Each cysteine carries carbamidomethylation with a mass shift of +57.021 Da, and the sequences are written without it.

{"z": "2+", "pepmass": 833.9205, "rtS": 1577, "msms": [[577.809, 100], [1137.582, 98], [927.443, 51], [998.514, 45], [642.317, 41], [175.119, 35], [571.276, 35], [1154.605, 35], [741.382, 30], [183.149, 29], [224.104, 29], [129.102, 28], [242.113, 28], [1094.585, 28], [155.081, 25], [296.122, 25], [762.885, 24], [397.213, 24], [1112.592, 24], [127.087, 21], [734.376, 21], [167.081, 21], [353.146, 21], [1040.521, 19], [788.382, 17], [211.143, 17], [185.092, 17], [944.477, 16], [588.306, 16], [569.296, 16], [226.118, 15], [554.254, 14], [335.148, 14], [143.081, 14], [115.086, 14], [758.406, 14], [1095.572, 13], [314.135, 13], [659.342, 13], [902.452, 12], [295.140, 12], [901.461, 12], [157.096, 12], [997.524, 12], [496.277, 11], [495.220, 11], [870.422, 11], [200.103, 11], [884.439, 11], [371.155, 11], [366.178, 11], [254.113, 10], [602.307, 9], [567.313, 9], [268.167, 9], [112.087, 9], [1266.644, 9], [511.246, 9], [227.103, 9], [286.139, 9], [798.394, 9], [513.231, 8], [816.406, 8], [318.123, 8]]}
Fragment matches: {"175.119": "y_1", "335.148": "y_2", "588.306": "y_4", "659.342": "y_5", "758.406": "y_6", "944.477": "y_8", "1154.605": "y_10", "577.809": "y_10²⁺", "642.317": "y_11²⁺", "734.376": "y_13²⁺", "762.885": "y_14²⁺", "798.394": "y_15²⁺", "143.081": "b_2", "200.103": "b_3", "513.231": "b_6", "318.123": "y_2-NH3", "571.276": "y_4-NH3", "741.382": "y_6-NH3", "870.422": "y_7-NH3", "927.443": "y_8-NH3", "1040.521": "y_9-NH3", "1137.582": "y_10-NH3", "569.296": "y_10-NH3²⁺", "1266.644": "y_11-NH3", "366.178": "b_5-H2O", "495.220": "b_6-H2O", "115.086": "a_2", "127.087": "internal-GP-CO", "155.081": "internal-GP", "157.096": "internal-PS-CO", "167.081": "internal-PS-H2O", "183.149": "internal-PL-CO", "185.092": "internal-PS", "211.143": "internal-PL", "224.104": "internal-GPS-H2O", "226.118": "internal-AGP", "227.103": "internal-EP", "242.113": "internal-GPS", "268.167": "internal-PLG", "286.139": "internal-GEV", "296.122": "internal-PSE-H2O", "314.135": "internal-PSE", "371.155": "internal-GPSE", "496.277": "internal-PLGEV", "567.313": "internal-PLGEVA", "112.087": "immonium R-NH3"}
Rank 1: AAGPSEPLGEVAPRCR
Est. probability: 99%
Other candidates: -
Mods: only the fixed ones
Chemical formula: C69H115N23O23S
Calculated mass: 1665.8257 Da
Share of listed intensity explained: 77%
Neutral mass: 1665.826 Da

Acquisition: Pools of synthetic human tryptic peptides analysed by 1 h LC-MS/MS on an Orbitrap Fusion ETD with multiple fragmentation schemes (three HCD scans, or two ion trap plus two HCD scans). Recorded for this sample: run type: standard. Fragmentation by HCD. Material: synthetic peptides.